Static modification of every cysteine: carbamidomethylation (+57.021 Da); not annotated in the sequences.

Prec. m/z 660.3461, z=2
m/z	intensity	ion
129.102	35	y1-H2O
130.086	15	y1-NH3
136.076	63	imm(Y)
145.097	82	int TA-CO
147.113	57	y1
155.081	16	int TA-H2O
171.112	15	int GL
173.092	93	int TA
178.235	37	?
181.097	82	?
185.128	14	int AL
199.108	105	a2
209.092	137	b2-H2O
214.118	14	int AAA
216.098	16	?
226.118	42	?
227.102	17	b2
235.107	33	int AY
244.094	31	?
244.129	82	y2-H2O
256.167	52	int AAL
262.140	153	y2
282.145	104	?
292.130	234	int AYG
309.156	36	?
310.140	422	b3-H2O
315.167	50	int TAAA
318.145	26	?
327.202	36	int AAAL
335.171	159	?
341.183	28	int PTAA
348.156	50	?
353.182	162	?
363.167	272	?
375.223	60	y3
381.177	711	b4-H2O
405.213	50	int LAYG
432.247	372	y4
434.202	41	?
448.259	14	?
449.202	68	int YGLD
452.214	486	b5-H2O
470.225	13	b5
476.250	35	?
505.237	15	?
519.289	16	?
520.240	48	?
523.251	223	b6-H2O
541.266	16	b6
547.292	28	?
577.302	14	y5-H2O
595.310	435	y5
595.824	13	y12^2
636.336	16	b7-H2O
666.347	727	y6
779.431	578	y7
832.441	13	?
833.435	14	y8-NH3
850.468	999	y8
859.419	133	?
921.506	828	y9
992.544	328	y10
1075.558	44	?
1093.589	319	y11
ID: EPTAAALAYGLDK (50%) or EPTAAAIAYGLDK (50%)
Precursor neutral mass: 1318.678 Da

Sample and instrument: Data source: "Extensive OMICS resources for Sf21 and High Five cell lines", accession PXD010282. The study's record names Spodoptera frugiperda and Trichoplusia ni. Experimental condition: strain: High Five; material: cells; extract: tryptic peptides, high pH reversed-phase prefractionated; method: MaxQuant Andromeda peak list, HCD FTMS. The proteins were cleaved with trypsin. The peak lists were processed by MaxQuant, which moves fragments of known charge to their 1+ m/z.